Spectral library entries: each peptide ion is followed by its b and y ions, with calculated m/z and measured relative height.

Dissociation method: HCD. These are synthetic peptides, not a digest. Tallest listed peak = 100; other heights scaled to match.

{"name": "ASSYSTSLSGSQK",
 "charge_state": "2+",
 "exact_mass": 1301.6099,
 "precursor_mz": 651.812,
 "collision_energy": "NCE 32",
 "mzs": [147.113, 159.076, 246.108, 275.171, 362.203, 409.172, 419.225, 496.204, 506.257, 529.262, 619.341, 706.373, 797.368, 807.421, 894.453, 1057.516, 1144.548, 1231.580],
 "intensities": [8, 16, 7, 5, 10, 2, 17, 1, 39, 1, 23, 43, 1, 50, 100, 24, 20, 3],
 "label": ["y1", "b2", "b3", "y2", "y3", "b4", "y4", "b5", "y5", "y10++", "y6", "y7", "b8", "y8", "y9", "y10", "y11", "y12"]}

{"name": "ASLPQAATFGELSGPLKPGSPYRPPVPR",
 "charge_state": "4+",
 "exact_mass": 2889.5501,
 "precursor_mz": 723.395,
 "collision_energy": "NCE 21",
 "mzs": [159.076, 272.160, 369.213, 408.228, 497.272, 520.972, 539.979, 568.309, 568.990, 606.684, 611.838, 639.346, 649.699, 668.706, 675.886, 717.729, 740.394, 751.411, 775.090, 776.078, 780.954, 798.769, 809.465, 841.455, 852.981, 873.802, 873.806, 911.501, 940.512, 974.044, 1002.555, 1197.650],
 "intensities": [2, 5, 1, 1, 2, 1, 1, 4, 1, 1, 3, 2, 1, 6, 1, 8, 1, 17, 20, 7, 1, 19, 1, 10, 1, 100, 100, 2, 1, 1, 1, 1],
 "label": ["b2", "b3", "b4", "y11+++", "b5", "y14+++", "y15+++", "b6", "y16+++", "y17+++", "y11++", "b7", "y18+++", "y19+++", "y12++", "y20+++", "b8", "y21+++", "y22+++", "b23+++", "y14++", "y23+++", "y15++", "y24+++", "y16++", "b26+++", "y25+++", "y26+++", "y27+++", "y18++", "y19++", "y23++"]}

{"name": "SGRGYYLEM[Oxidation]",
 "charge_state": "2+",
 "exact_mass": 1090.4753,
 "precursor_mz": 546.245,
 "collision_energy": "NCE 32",
 "mzs": [166.053, 295.096, 301.162, 342.659, 358.183, 408.180, 521.247, 684.310, 797.394, 926.437],
 "intensities": [100, 7, 4, 1, 1, 2, 8, 38, 41, 46],
 "label": ["y1", "y2", "b3", "b6++", "b4", "y3", "b5", "b6", "b7", "b8"]}

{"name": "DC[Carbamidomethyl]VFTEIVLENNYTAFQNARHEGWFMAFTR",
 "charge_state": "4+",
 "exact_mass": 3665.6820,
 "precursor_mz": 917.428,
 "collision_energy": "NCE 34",
 "mzs": [175.119, 276.065, 276.167, 375.133, 522.202, 719.346, 754.864, 772.381, 811.886, 875.915, 949.449, 984.968, 1015.482, 1015.487, 1035.492, 1117.023, 1144.524, 1174.045, 1231.066, 1295.588, 1352.130, 1401.664],
 "intensities": [22, 100, 3, 43, 7, 5, 4, 9, 8, 11, 22, 26, 12, 12, 44, 23, 6, 17, 27, 27, 38, 12],
 "label": ["y1", "b2", "y2", "b3", "b4", "y11++", "y12++", "y6", "y13++", "y14++", "y15++", "y16++", "y8", "y25+++", "y17++", "y18++", "y9", "y19++", "y20++", "y21++", "y22++", "y23++"]}

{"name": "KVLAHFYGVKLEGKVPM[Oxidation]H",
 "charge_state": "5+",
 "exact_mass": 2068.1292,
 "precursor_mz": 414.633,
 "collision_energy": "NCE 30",
 "mzs": [156.077, 200.586, 250.120, 275.179, 303.112, 342.679, 352.195, 400.165, 404.225, 412.292, 458.580, 463.742, 481.610, 499.233, 507.603, 508.290, 524.308, 527.789, 549.351, 553.289, 557.331, 576.968, 605.834, 614.663, 721.911, 760.900, 916.504],
 "intensities": [100, 8, 4, 4, 6, 6, 3, 50, 6, 6, 5, 10, 5, 5, 4, 4, 4, 5, 7, 4, 3, 10, 6, 4, 7, 7, 4],
 "label": ["y1", "y3++", "y4++", "b5++", "y2", "y6++", "y9+++", "y3", "y11+++", "b4", "y12+++", "y8++", "b13+++", "y4", "y13+++", "b9++", "b14+++", "y9++", "b5", "y14+++", "b15+++", "y15+++", "y11++", "y16+++", "b13++", "y13++", "b8"]}

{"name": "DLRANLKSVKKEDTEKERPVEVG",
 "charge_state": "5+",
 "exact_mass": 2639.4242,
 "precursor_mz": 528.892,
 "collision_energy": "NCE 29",
 "mzs": [175.108, 229.118, 418.594, 449.759, 499.293, 499.951, 533.634, 563.341, 570.299, 576.648, 619.346, 683.383, 714.394, 749.423, 785.415, 811.478, 822.782, 864.468],
 "intensities": [75, 14, 9, 10, 11, 14, 11, 18, 20, 25, 21, 37, 11, 51, 11, 15, 100, 9],
 "label": ["y2", "b2", "b11+++", "b8++", "b9++", "b13+++", "b14+++", "b10++", "b5", "b15+++", "b16+++", "b6", "b18+++", "b13++", "y7", "b7", "b21+++", "b15++"]}

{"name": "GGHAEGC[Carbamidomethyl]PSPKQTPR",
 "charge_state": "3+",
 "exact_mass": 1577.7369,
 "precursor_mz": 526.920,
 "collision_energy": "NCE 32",
 "mzs": [252.109, 323.146, 363.716, 455.759, 501.278, 564.285, 628.806, 664.325, 669.241, 726.426, 813.458, 910.510],
 "intensities": [74, 34, 33, 24, 32, 32, 66, 100, 51, 88, 15, 39],
 "label": ["b3", "b4", "y6++", "y8++", "y4", "y10++", "y11++", "y12++", "b7", "y6", "y7", "y8"]}

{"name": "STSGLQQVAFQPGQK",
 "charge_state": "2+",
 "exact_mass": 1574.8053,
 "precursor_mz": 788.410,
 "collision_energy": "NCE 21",
 "mzs": [147.113, 333.140, 429.246, 446.225, 557.304, 574.283, 694.370, 702.342, 704.373, 775.410, 801.410, 872.447, 874.478, 1002.537, 1019.516, 1130.595, 1147.574],
 "intensities": [16, 5, 100, 10, 23, 15, 20, 14, 22, 68, 21, 10, 22, 25, 12, 25, 32],
 "label": ["y1", "b4", "y4", "b5", "y5", "b6", "y13++", "b7", "y6", "y7", "b8", "b9", "y8", "y9", "b10", "y10", "b11"]}

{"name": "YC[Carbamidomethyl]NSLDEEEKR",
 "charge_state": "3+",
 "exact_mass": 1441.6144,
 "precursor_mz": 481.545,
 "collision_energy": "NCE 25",
 "mzs": [152.111, 175.119, 216.632, 281.153, 303.214, 324.101, 345.674, 403.188, 432.257, 438.144, 459.730, 503.246, 525.176, 560.267, 561.299, 638.260, 640.283, 690.342, 753.287, 805.369, 918.453, 1005.485, 1011.372, 1119.528],
 "intensities": [1, 3, 1, 2, 5, 20, 8, 5, 4, 2, 6, 19, 4, 100, 2, 1, 80, 7, 3, 13, 4, 3, 1, 1],
 "label": ["y2++", "y1", "y3++", "y4++", "y2", "b2", "y5++", "y6++", "y3", "b3", "y7++", "y8++", "b4", "y9++", "y4", "b5", "y10++", "y5", "b6", "y6", "y7", "y8", "b8", "y9"]}

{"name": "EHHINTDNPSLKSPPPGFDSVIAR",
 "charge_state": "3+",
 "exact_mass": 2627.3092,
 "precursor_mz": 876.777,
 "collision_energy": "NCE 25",
 "mzs": [175.119, 267.109, 404.168, 481.259, 517.252, 529.785, 545.341, 573.252, 578.311, 621.828, 629.794, 631.295, 685.875, 693.842, 737.358, 785.884, 847.369, 891.481, 999.518, 1056.540, 1058.563, 1113.082, 1145.497, 1155.616, 1181.611, 1242.648, 1258.581, 1370.743, 1386.676, 1473.708],
 "intensities": [3, 29, 18, 4, 9, 19, 6, 4, 100, 8, 3, 3, 8, 6, 36, 10, 7, 9, 3, 18, 19, 14, 3, 57, 22, 25, 9, 4, 4, 7],
 "label": ["y1", "b2", "b3", "y9++", "b4", "y10++", "y5", "b10++", "y11++", "y12++", "b11++", "b5", "y13++", "b12++", "b13++", "b14++", "b7", "y17++", "y19++", "y20++", "y10", "y21++", "b10", "y11", "y22++", "y12", "b11", "y13", "b12", "b13"]}

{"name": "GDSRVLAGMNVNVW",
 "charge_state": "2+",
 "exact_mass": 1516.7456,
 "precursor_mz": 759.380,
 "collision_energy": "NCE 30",
 "mzs": [173.056, 205.097, 304.166, 378.704, 416.189, 418.208, 444.224, 501.245, 515.257, 517.277, 550.779, 607.801, 628.341, 631.320, 657.335, 699.378, 756.400, 887.440, 1001.483, 1100.552, 1214.595, 1313.663],
 "intensities": [1, 100, 58, 2, 13, 6, 11, 70, 19, 1, 73, 21, 51, 1, 76, 53, 25, 46, 72, 39, 68, 22],
 "label": ["b2", "y1", "y2", "b8++", "b4", "y3", "b9++", "b10++", "b5", "y4", "b11++", "b12++", "b6", "y5", "b13++", "b7", "b8", "b9", "b10", "b11", "b12", "b13"]}

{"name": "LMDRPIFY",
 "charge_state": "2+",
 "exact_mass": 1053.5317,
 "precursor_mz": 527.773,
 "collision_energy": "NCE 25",
 "mzs": [182.081, 245.132, 329.150, 363.702, 437.236, 471.231, 516.260, 539.286, 613.313, 695.388, 726.397, 810.414, 873.465, 941.455],
 "intensities": [100, 9, 33, 4, 12, 2, 6, 2, 2, 4, 58, 66, 51, 31],
 "label": ["y1", "b2", "y2", "b6++", "b7++", "y7++", "b4", "y4", "b5", "y5", "b6", "y6", "b7", "y7"]}

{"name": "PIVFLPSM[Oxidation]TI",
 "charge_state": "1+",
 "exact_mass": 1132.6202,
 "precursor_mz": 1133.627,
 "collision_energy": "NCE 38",
 "mzs": [132.102, 211.144, 233.150, 310.213, 380.185, 457.281, 467.217, 564.270, 570.365, 667.418, 677.354],
 "intensities": [1, 100, 2, 89, 5, 26, 2, 13, 2, 1, 1],
 "label": ["y1", "b2", "y2", "b3", "y3", "b4", "y4", "y5", "b5", "b6", "y6"]}